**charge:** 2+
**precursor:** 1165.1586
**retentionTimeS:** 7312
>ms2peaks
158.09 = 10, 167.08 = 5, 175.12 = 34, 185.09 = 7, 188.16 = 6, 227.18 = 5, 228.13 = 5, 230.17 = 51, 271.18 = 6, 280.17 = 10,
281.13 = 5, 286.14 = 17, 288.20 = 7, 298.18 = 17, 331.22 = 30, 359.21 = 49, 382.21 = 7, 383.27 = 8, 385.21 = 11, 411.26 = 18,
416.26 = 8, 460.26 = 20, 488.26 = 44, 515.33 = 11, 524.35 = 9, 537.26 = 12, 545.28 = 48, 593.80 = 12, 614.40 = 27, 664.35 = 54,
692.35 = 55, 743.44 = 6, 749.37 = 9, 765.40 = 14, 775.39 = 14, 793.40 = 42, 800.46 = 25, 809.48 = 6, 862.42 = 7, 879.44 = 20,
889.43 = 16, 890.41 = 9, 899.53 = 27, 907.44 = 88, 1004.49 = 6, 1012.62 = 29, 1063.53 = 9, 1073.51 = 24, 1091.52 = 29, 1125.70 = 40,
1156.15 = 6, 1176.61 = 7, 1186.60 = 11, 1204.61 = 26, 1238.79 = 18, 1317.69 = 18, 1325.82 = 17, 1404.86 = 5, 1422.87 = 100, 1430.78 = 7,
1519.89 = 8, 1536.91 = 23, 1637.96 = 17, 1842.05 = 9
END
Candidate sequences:
* [+229.1629]-EEGFTNPSIIIVGEVVQLR - 0.99
PTMs: a TMT 6/10/11-plex tag on the N-terminus
Intensity explained: 95%
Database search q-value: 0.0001
From protein: uroporphyrinogen-III C-methyltransferase (Dhaf_3353, B8G2M1)
Protein positions: 223-241
Species: Desulfitobacterium hafniense
Observed mass: 2328.303 Da
Order not shown by the fragments: none
Annotated peaks: 1422.87: y13, 907.44: b6, 692.35: b4, 664.35: a4, 230.17: tag ion, 359.21: b1, 545.28: b3, 488.26: b2, 793.40: b5, 1125.70: y10, 175.12: y1, 331.22: a1, 1091.52: b8, 1012.62: y9, 614.40: y5, 899.53: y8, 1204.61: b9, 800.46: y7, 1073.51: b8-H2O, 1536.91: y14, 460.26: a2, 879.44: a6, 1317.69: b10, 411.26: int. PSII, 1238.79: y11, 298.18: int. PSI, 1637.96: y15, 1325.82: y12, 286.14: int. VGE, 889.43: b6-H2O, 775.39: b5-H2O, 765.40: a5, 1186.60: b9-H2O, 515.33: y4, 385.21: int. VGEV, 158.09: y1-NH3, 280.17: int. PSI-H2O, 890.41: b6-NH3, 1063.53: a8, 1842.05: y17, 524.35: int. PSIII, 1519.89: y14-NH3, 383.27: int. IIVG, 416.26: y3, 288.20: y2, 1176.61: a9, 1430.78: b11, 185.09: int. PS, 271.18: y2-NH3, 743.44: y6, 1004.49: b7, 1156.15: parent-H2O++, 1404.86: y13-H2O, 227.18: int. II, 167.08: int. PS-H2O, 228.13: int. VQ

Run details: Sample: Desulfitobacterium hafniense DCB-2. The sample: strain: DCB-2; material: cells; extract: OFF-Gel peptide fraction; fraction: 01. Cleaved with trypsin. The instrument was Orbitrap Fusion Lumos, and the fragmentation method was HCD.